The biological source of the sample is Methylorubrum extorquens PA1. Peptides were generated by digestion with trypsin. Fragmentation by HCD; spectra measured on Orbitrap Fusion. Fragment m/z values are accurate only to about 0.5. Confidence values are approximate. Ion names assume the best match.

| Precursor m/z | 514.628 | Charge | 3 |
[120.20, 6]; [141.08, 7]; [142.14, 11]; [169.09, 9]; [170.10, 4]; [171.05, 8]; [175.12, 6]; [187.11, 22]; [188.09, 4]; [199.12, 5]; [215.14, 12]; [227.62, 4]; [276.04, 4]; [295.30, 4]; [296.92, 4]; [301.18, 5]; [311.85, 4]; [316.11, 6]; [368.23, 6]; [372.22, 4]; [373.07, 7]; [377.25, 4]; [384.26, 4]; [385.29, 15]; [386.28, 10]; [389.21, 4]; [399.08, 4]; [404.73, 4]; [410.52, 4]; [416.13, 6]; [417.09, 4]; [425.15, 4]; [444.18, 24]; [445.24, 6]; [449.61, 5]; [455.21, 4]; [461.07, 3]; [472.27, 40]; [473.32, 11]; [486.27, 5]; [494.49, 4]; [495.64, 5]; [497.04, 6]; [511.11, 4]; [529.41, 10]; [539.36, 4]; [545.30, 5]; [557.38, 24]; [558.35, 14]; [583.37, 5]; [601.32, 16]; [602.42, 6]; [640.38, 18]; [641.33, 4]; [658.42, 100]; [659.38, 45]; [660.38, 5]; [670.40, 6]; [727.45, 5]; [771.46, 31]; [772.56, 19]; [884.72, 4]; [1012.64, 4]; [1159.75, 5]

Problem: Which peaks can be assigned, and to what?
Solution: 175.12 y1; 385.29 y3; 472.27 y4; 601.32 y5; 301.18 y5^2; 1012.64 y10; 1159.75 y11; 215.14 b2; 368.23 y3-17; 583.37 y5-18; 187.11 a2; 640.38 y6-18 or b7-18; 658.42 y6 or b7; 771.46 y7 or b8; 120.20 imm(F); 473.32 y4 13C; 602.42 y5 13C

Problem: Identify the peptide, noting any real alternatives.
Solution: ITPAFGAILGESPIR (99%)

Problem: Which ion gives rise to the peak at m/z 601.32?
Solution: m/z: 601.32 | Ion: y5 | Description: the last 5 residues (ESPIR), charge 1+

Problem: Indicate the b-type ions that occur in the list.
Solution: b2.

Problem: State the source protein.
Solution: Uncharacterized protein (TK0001_2354, A0A2N9ANM4), residues 110 to 124 (shared; other genes: 4).

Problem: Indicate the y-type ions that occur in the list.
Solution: y1, y3, y4, y5, y10 and y11.